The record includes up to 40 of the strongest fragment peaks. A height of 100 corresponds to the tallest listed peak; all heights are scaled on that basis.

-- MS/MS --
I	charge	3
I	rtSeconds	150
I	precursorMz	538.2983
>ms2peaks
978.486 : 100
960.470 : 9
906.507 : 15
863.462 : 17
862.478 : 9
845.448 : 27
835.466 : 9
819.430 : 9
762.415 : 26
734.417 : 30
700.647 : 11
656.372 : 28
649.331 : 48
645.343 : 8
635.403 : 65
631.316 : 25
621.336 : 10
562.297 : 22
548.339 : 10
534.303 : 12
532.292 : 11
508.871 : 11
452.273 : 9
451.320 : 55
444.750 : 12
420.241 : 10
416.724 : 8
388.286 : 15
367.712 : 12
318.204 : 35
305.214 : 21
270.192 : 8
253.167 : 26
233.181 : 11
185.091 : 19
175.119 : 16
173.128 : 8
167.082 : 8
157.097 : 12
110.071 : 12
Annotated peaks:
| m/z | ion |
|---|---|
| 157.097 | internal-PS-CO |
| 167.082 | internal-PS-H2O |
| 185.091 | internal-PS |
| 253.167 | b2-NH3 |
| 270.192 | b2 |
| 305.214 | tag ion |
| 318.204 | y3^2 |
| 451.320 | y1 |
| 532.292 | p-H2O^3 |
| 534.303 | a4 |
| 562.297 | b4 |
| 621.336 | a5 |
| 631.316 | b5-H2O |
| 635.403 | y3 |
| 649.331 | b5 |
| 734.417 | a6 |
| 762.415 | b6 |
| 835.466 | a7 |
| 845.448 | b7-H2O |
| 863.462 | b7 |
| 960.470 | b8-H2O |
| 978.486 | b8 |
Proposed sequence: IRYESLTDPSK[+304.2071] (prob. 99%)
Molecular formula: C65[13C]7H118N16[15N]2O23 | Backbone bonds with an ion: 7 of 10 | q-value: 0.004 | Measured neutral mass: 1611.873 Da | Order taken from the database: I1-R2, Y3-E4, P9-S10

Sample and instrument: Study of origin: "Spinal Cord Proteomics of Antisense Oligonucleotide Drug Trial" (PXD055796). The biological material was derived from Homo sapiens. Sample conditions: run type: fraction series; material: spinal cord tissue; extract: high-pH reversed-phase peptide fraction; fraction: 62. The digesting enzyme was trypsin. Fragment spectra were generated by HCD and measured on Orbitrap Astral.